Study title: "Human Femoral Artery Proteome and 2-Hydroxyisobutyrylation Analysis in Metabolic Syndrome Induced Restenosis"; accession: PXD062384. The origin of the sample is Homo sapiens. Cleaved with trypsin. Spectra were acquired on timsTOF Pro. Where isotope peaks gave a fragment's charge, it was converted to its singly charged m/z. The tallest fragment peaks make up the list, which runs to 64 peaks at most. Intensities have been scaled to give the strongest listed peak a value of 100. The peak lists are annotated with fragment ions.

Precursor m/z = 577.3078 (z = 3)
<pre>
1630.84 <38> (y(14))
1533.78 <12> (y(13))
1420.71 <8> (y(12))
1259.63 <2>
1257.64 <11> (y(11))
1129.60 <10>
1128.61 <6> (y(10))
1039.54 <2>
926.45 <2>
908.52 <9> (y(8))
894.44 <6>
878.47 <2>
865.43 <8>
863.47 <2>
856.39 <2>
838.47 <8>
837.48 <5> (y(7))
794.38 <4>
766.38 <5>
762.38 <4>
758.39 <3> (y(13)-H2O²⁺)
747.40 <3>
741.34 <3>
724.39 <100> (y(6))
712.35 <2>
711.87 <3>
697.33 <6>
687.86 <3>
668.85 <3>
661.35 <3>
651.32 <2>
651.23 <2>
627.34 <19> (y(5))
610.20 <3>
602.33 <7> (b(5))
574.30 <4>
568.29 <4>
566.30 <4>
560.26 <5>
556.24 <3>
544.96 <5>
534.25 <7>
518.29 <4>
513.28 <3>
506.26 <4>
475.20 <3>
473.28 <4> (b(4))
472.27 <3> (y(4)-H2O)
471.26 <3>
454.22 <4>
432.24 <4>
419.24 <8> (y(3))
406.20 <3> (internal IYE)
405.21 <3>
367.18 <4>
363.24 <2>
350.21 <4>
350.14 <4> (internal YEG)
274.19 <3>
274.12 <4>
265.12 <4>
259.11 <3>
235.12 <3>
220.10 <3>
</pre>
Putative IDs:
1) VPIYEGYALPHAIMR	very high, 99%
PTMs: none
Formula: C81H124N20O20S
Calculated monoisotopic mass: 1728.9021 Da
Precursor mass error: -0.3 ppm
Bonds covered: 10 of 14
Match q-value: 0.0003
Neutral mass: 1728.902 Da
Cleavage: one end was not made by the enzyme